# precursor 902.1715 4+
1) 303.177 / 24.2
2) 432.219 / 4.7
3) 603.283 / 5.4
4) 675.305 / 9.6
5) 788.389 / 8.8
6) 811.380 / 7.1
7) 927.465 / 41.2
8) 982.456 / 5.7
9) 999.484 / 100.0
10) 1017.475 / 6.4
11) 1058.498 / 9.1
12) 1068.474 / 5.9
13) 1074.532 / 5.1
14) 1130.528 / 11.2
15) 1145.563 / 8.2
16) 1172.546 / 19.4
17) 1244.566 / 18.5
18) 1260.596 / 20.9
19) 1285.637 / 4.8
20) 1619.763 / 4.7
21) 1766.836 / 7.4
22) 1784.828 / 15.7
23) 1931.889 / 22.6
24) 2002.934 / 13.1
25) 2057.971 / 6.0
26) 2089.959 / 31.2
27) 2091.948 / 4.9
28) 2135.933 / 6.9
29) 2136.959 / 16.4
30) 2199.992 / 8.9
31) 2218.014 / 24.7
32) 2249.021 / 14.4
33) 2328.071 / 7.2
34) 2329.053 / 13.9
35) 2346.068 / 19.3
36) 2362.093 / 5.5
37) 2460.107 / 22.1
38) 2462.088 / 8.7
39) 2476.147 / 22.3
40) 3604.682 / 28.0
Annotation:
m/z 303.177: y_2
m/z 432.219: y_3
m/z 675.305: y_5
m/z 788.389: y_6
m/z 811.380: y_13++
m/z 982.456: y_8-NH3
m/z 999.484: y_8
m/z 1017.475: b_9
m/z 1068.474: b_18++
m/z 1130.528: y_9
m/z 1145.563: b_10
m/z 1172.546: b_20-H2O++
m/z 1244.566: y_10
m/z 1260.596: b_11
m/z 1784.828: y_14
m/z 1931.889: y_15
m/z 2002.934: y_16
m/z 2089.959: y_17
m/z 2135.933: b_18
m/z 2199.992: y_18-H2O
m/z 2218.014: y_18
m/z 2249.021: b_19
m/z 2328.071: y_19-H2O
m/z 2329.053: y_19-NH3
m/z 2346.068: y_19
m/z 2362.093: b_20
m/z 2476.147: b_21
Sequences that fit: {"ADAQQNKFNKDQQSAFYEILNMPNLNEEQR, carrying a sodium ion in place of a proton (+21.982 Da) at an undetermined site": "90%"}
Source protein: Immunoglobulin G-binding protein A (spa, P38507)
Position in protein: 93-122
Neutral mass: 3604.657 Da

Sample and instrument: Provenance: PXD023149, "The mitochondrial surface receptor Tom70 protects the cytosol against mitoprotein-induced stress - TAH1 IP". Source organism: Saccharomyces cerevisiae. Recorded for this sample: material: cell lysate; extract: GFP-Trap immunoprecipitate. Digestion was done with trypsin. Instrument: Q Exactive HF. Fragment peaks have been charge-reduced to 1+ wherever their charge could be determined.